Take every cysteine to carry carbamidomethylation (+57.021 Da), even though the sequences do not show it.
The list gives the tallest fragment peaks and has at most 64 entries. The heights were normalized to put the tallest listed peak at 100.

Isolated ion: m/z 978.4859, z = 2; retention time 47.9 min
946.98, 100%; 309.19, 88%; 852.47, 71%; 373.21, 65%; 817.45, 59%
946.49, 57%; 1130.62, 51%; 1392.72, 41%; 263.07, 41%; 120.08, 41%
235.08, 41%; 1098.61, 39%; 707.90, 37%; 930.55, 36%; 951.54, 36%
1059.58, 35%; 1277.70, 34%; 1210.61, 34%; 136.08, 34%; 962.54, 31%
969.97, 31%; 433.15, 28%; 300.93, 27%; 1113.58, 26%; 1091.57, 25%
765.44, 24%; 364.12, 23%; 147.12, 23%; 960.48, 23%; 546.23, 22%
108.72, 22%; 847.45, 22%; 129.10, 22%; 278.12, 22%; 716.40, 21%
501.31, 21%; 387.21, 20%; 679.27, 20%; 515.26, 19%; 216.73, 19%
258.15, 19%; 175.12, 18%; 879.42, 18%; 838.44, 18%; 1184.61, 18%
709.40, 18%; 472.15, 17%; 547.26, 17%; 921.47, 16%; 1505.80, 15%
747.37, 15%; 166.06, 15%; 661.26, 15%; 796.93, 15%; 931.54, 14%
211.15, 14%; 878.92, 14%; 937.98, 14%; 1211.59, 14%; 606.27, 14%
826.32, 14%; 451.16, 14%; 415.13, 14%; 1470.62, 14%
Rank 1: N[+0.9840]M[+15.9949]TSLDFAEITTNKPEK [99%]
Modified residues: deamidation on N1 and oxidation on M2 | Mass error: +19.4 ppm | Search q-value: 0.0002 | Source protein: Large ribosomal subunit protein uL2 (rplB, A0A1D2JV97) | Protein's organism: Brochothrix thermosphacta | Order taken from the database: N1-M2, T12-N13, P15-E16
Peaks accounted for:
- 946.98: prec-CH4SO++ isotope
- 373.21: y3
- 817.45: y7
- 946.49: prec-CH4SO++
- 1130.62: y10
- 1392.72: y12
- 263.07: b2
- 120.08: imm(F)
- 235.08: a2
- 930.55: y8
- 1059.58: y9
- 1277.70: y11
- 969.97: prec-NH3++
- 433.15: b4-H2O
- 1113.58: y10-NH3
- 364.12: b3
- 147.12: y1
- 546.23: b5-H2O
- 847.45: y15++
- 129.10: y1-H2O
- 716.40: y6
- 501.31: y4
- 679.27: b6
- 258.15: y2-H2O
- 838.44: y15-H2O++
- 1505.80: y13
- 661.26: b6-H2O
- 796.93: y14++
- 451.16: b4

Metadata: The sample: material: bacterial cells; medium: meat simulation medium; time: exponential growth phase. Protease used: trypsin. The instrument in this experiment was Q Exactive HF-X; ions were fragmented by HCD.